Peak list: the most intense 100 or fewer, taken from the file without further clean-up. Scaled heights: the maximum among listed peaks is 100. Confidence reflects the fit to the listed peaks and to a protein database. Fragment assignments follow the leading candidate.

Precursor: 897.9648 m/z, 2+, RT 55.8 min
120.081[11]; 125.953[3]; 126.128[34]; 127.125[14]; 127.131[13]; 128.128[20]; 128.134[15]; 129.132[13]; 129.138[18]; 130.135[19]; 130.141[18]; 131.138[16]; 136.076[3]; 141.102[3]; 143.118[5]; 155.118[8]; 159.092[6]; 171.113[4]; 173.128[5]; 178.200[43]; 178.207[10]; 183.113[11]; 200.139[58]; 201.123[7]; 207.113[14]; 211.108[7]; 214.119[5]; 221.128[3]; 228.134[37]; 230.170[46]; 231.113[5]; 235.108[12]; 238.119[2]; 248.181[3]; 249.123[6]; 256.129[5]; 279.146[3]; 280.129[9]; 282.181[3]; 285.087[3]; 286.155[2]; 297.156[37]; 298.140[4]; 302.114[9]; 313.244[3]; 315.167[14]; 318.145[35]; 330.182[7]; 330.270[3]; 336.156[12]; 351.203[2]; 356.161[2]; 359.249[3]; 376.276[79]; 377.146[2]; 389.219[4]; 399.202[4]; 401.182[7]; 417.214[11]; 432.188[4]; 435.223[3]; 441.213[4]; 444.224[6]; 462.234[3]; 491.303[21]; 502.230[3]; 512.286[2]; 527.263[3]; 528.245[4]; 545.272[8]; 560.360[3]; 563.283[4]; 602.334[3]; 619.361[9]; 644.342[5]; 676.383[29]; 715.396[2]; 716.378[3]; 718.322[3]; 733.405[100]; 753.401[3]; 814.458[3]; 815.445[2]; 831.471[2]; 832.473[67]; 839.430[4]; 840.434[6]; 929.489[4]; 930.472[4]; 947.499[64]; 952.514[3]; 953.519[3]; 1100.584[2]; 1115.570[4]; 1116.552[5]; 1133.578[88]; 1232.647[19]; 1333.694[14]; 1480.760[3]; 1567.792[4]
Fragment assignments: 376.276 (y1 +K(+229.16)), 491.303 (y2 +D), 619.361 (y3 +Q), 676.383 (y4 +G), 733.405 (y5 +G), 832.473 (y6 +V), 947.499 (y7 +D), 1133.578 (y8 +W), 1232.647 (y9 +V), 1333.694 (y10 +T), 1480.760 (y11 +F), 1567.792 (y12 +S), 228.134 (b2 +NI), 315.167 (b3 +S), 462.234 (b4 +F), 563.283 (b5 +T), 359.249 (y1-NH3), 602.334 (y3-NH3), 715.396 (y5-H2O), 716.378 (y5-NH3), 814.458 (y6-H2O), 815.445 (y6-NH3), 929.489 (y7-H2O), 930.472 (y7-NH3), 1115.570 (y8-H2O), 1116.552 (y8-NH3), 211.108 (b2-NH3), 297.156 (b3-H2O), 298.140 (b3-NH3), 444.224 (b4-H2O), 545.272 (b5-H2O), 644.342 (b6-H2O), 200.139 (a2), 173.128 (internal IS-CO), 183.113 (internal IS-H2O), 201.123 (internal IS), 207.113 (internal SF-CO), 214.119 (internal VGG), 221.128 (internal FT-CO), 231.113 (internal FT-H2O), 235.108 (internal SF), 249.123 (internal FT), 286.155 (internal VW), 302.114 (internal WD), 318.145 (internal SFT-H2O), 336.156 (internal SFT), 401.182 (internal VWD), 435.223 (internal SFTV), 502.230 (internal TVWD), 120.081 (imm F), 159.092 (imm W), 230.170 (whole tag), 126.128 (reporter), 127.125 (reporter), 127.131 (reporter), 128.128 (reporter), 128.134 (reporter), 129.132 (reporter), 129.138 (reporter), 130.135 (reporter), 130.141 (reporter), 131.138 (reporter)
Shortlist:
1) NISFTVWDVGGQDK(+229.16), probability 99%
Modified residues: a TMT 6/10/11-plex tag on K14; Calculated mass: 1793.9151 Da; Precursor mass error: -0.0 ppm; Matched intensity: 85%; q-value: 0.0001; Neutral mass: 1793.915 Da; Order not shown by the fragments: N1-I2

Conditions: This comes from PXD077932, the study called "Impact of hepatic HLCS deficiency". Organism(s): Mus musculus. The sample: run type: fraction series; material: liver; genotype: Hlcs floxed; time: 24 h fasted; tmt mix: eGFP-injected control and iCre-injected Hlcs liver knockout; fraction: 2. Proteins were subjected to digestion with trypsin. The instrument was Orbitrap Fusion Lumos, and the fragmentation method was HCD.